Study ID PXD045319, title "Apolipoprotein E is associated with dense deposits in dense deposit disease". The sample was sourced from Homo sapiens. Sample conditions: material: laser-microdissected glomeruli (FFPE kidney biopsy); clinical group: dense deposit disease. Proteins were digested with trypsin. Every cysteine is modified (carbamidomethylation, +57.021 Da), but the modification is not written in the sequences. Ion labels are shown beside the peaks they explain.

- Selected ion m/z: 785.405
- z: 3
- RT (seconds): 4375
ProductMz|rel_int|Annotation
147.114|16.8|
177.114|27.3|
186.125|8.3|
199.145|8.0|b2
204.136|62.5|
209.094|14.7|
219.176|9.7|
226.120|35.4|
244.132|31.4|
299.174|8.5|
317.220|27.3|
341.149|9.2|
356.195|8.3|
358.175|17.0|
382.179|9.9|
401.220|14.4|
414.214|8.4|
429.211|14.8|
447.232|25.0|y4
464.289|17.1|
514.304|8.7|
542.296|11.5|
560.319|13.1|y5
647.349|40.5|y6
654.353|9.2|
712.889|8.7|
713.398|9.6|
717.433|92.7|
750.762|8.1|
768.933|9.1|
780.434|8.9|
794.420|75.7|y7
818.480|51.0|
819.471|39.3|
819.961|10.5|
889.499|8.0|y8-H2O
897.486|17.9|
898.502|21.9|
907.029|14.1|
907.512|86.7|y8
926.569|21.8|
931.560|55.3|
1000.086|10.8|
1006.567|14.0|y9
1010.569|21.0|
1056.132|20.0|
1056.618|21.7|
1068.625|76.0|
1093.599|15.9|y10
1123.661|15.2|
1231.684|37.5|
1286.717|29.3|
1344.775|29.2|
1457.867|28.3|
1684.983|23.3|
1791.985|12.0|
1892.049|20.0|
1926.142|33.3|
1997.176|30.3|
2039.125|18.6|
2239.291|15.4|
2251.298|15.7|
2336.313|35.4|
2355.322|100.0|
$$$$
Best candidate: VVDTLGAGDTFNASVIFSLSQGR, probability 90%
Calculated mass: 2353.1914 Da; Bond coverage: 8 of 22; From protein: Ketohexokinase (KHK, P50053); Order not fixed by the main ion series: D3-A13, S20-R23
Further peaks fit a co-eluting peptide: DKNALQNIILYHLTPGVFIGK, charge 3, m/z 785.45; its peaks: y1 147.114, y2 204.136, b2 244.132, y3 317.220, b3 358.175, b4 429.211, y4 464.289, b5 542.296, y7 717.433, y8 818.480, b8 897.486, y9 931.560, b9 1010.569, y10 1068.625, y11 1231.684, b11 1286.717, y12 1344.775, y13 1457.867, y15 1684.983, b16 1791.985, y18 1997.176, y20 2239.291